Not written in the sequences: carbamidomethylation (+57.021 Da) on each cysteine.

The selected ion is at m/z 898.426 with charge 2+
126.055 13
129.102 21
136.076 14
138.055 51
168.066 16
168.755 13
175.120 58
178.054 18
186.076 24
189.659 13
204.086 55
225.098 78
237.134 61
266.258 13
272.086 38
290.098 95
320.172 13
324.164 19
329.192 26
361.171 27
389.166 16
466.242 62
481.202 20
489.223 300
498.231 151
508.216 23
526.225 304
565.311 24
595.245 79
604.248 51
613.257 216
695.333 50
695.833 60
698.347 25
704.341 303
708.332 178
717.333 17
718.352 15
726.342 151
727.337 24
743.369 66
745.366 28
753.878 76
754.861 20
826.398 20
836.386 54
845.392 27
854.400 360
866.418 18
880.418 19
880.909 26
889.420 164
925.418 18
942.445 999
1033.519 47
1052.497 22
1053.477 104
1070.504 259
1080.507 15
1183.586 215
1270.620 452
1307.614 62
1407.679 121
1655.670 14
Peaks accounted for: 175.120 = y1 +R, 329.192 = y3 +GP, 489.223 = y4 +C, 604.248 = y5 +D, 717.333 = y6 +L, 845.392 = y7 +Q, 942.445 = y8 +P, 1070.504 = y9 +Q, 1183.586 = y10 +L, 1270.620 = y11 +S, 1407.679 = y12 +H, 704.341 = y12^2, 753.878 = y13^2 +V, 290.098 = b3 +SSD, 389.166 = b4 +V, 526.225 = b5 +H, 613.257 = b6 +S, 726.342 = b7 +L, 854.400 = b8 +Q, 1307.614 = b12, 925.418 = y8-NH3, 1052.497 = y9-H2O, 1053.477 = y9-NH3, 695.333 = y12-H2O^2, 695.833 = y12-NH3^2, 745.366 = y13-NH3^2, 272.086 = b3-H2O, 508.216 = b5-H2O, 595.245 = b6-H2O, 708.332 = b7-H2O, 836.386 = b8-H2O, 361.171 = a4, 498.231 = a5, 698.347 = a7, 889.420 = parent-H2O^2, 225.098 = int(HS), 237.134 = int(VH), 324.164 = int(VHS), 466.242 = int(HSLQ)
Likeliest peptide: SSDVHSLQPQLDCGPR (99%)
Theoretical neutral mass: 1794.8319 Da | Explained intensity: 90% | Source protein: Pancreatic secretory granule membrane major glycoprotein GP2 (GP2, P55259) | Location: 217-232 | Protein's organism: Homo sapiens | Specificity: one end was not made by the enzyme | Order taken from the database: S1-D3, G14-P15

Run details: Enzyme: trypsin.